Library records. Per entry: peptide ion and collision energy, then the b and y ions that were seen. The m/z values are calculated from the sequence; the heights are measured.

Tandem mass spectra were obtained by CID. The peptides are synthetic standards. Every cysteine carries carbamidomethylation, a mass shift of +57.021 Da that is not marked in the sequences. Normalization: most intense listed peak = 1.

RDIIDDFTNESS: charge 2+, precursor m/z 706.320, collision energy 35
mz 272.135 | intensity 0.04 | assignment b2
mz 322.124 | intensity 0.01 | assignment y3
mz 364.682 | intensity 0.03 | assignment b6 2+
mz 385.219 | intensity 0.03 | assignment b3
mz 436.167 | intensity 0.02 | assignment y4
mz 438.217 | intensity 0.04 | assignment b7 2+
mz 488.740 | intensity 0.02 | assignment b8 2+
mz 498.303 | intensity 0.17 | assignment b4
mz 537.215 | intensity 0.13 | assignment y5
mz 545.762 | intensity 0.02 | assignment b9 2+
mz 610.283 | intensity 0.44 | assignment b10 2+
mz 613.330 | intensity 0.18 | assignment b5
mz 653.799 | intensity 1.00 | assignment b11 2+
mz 684.284 | intensity 0.31 | assignment y6
mz 728.357 | intensity 0.06 | assignment b6
mz 799.310 | intensity 0.01 | assignment y7
mz 875.426 | intensity 0.17 | assignment b7
mz 914.337 | intensity 0.05 | assignment y8
mz 976.473 | intensity 0.15 | assignment b8
mz 1027.422 | intensity 0.01 | assignment y9
mz 1090.516 | intensity 0.09 | assignment b9
mz 1219.559 | intensity 0.24 | assignment b10

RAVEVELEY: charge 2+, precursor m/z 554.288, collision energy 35
mz 182.081 | intensity 0.37 | assignment y1
mz 228.146 | intensity 0.01 | assignment b2
mz 278.166 | intensity 0.01 | assignment b5 2+
mz 311.124 | intensity 0.09 | assignment y2
mz 327.214 | intensity 0.02 | assignment b3
mz 399.229 | intensity 0.11 | assignment b7 2+
mz 424.208 | intensity 0.06 | assignment y3
mz 456.257 | intensity 0.11 | assignment b4
mz 463.751 | intensity 0.97 | assignment b8 2+
mz 652.319 | intensity 0.02 | assignment y5
mz 684.367 | intensity 0.14 | assignment b6
mz 781.361 | intensity 0.03 | assignment y6
mz 797.452 | intensity 0.42 | assignment b7
mz 880.430 | intensity 0.02 | assignment y7
mz 926.494 | intensity 1.00 | assignment b8
mz 951.467 | intensity 0.01 | assignment y8

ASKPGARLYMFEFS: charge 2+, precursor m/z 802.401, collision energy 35
mz 253.118 | intensity 0.05 | assignment y2
mz 287.171 | intensity 0.02 | assignment b3
mz 334.696 | intensity 0.01 | assignment b7 2+
mz 382.161 | intensity 0.03 | assignment y3
mz 384.224 | intensity 0.01 | assignment b4
mz 391.238 | intensity 0.01 | assignment b8 2+
mz 441.246 | intensity 0.01 | assignment b5
mz 472.769 | intensity 0.01 | assignment b9 2+
mz 512.283 | intensity 0.02 | assignment b6
mz 529.229 | intensity 0.05 | assignment y4
mz 538.289 | intensity 0.04 | assignment b10 2+
mz 546.763 | intensity 0.01 | assignment y8 2+
mz 582.281 | intensity 0.01 | assignment y9 2+
mz 611.824 | intensity 0.20 | assignment b11 2+
mz 659.318 | intensity 0.09 | assignment y11 2+
mz 660.270 | intensity 0.04 | assignment y5
mz 668.384 | intensity 0.08 | assignment b7
mz 676.345 | intensity 1.00 | assignment b12 2+
mz 723.366 | intensity 0.34 | assignment y12 2+
mz 749.879 | intensity 0.83 | assignment b13 2+
mz 766.882 | intensity 0.04 | assignment y13 2+
mz 781.468 | intensity 0.09 | assignment b8
mz 823.333 | intensity 0.01 | assignment y6
mz 936.417 | intensity 0.07 | assignment y7
mz 944.531 | intensity 0.25 | assignment b9
mz 1075.572 | intensity 0.33 | assignment b10
mz 1092.518 | intensity 0.05 | assignment y8
mz 1163.555 | intensity 0.01 | assignment y9
mz 1220.577 | intensity 0.05 | assignment y10
mz 1222.640 | intensity 0.25 | assignment b11
mz 1317.630 | intensity 0.83 | assignment y11
mz 1351.683 | intensity 0.16 | assignment b12
mz 1445.725 | intensity 0.01 | assignment y12
mz 1498.751 | intensity 0.01 | assignment b13

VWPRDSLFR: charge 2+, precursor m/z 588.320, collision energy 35
mz 175.119 | intensity 0.11 | assignment y1
mz 261.655 | intensity 0.01 | assignment y4 2+
mz 270.158 | intensity 0.01 | assignment b4 2+
mz 286.155 | intensity 0.14 | assignment b2
mz 319.169 | intensity 0.01 | assignment y5 2+
mz 322.187 | intensity 0.04 | assignment y2
mz 371.188 | intensity 0.05 | assignment b6 2+
mz 383.208 | intensity 0.03 | assignment b3
mz 397.219 | intensity 0.04 | assignment y6 2+
mz 427.730 | intensity 0.01 | assignment b7 2+
mz 435.271 | intensity 0.03 | assignment y3
mz 445.746 | intensity 0.36 | assignment y7 2+
mz 501.264 | intensity 0.03 | assignment b8 2+
mz 522.303 | intensity 0.99 | assignment y4
mz 538.785 | intensity 0.11 | assignment y8 2+
mz 539.309 | intensity 0.15 | assignment b4
mz 637.330 | intensity 1.00 | assignment y5
mz 654.336 | intensity 0.78 | assignment b5
mz 741.368 | intensity 0.03 | assignment b6
mz 793.432 | intensity 0.01 | assignment y6
mz 854.452 | intensity 0.10 | assignment b7
mz 890.484 | intensity 0.11 | assignment y7
mz 1001.520 | intensity 0.35 | assignment b8
mz 1076.564 | intensity 0.01 | assignment y8